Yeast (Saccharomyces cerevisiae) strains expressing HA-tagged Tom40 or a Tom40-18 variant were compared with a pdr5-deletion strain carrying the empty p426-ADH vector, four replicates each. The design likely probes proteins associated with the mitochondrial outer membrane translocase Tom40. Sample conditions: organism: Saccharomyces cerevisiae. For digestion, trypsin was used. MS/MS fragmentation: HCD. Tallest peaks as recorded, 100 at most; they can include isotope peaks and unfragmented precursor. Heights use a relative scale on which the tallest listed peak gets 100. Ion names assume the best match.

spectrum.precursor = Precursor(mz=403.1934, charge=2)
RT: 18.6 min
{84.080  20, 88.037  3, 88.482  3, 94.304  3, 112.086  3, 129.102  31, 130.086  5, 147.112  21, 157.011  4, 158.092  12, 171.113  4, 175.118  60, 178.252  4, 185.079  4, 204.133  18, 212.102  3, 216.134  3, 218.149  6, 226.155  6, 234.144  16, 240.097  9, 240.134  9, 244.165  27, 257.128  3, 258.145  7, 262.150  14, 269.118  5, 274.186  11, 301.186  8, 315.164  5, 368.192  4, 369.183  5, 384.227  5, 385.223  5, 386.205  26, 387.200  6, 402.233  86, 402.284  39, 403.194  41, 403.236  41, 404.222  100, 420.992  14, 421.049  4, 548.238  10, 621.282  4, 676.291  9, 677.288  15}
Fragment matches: 175.118 -> y1 +R, 262.150 -> y2 +S, 548.238 -> y5 +GND, 677.288 -> y6 +E, 258.145 -> b2 +KE, 315.164 -> b3 +G, 158.092 -> y1-17, 240.134 -> b2-18, 403.194 -> p^2+, 84.080 -> K-17 immonium, 112.086 -> R-17 immonium
Match: KEGNDSR (almost certain)
Modified residues: none
Share of listed intensity explained: 26%
Bond coverage: 5 of 6
Neutral mass: 804.372 Da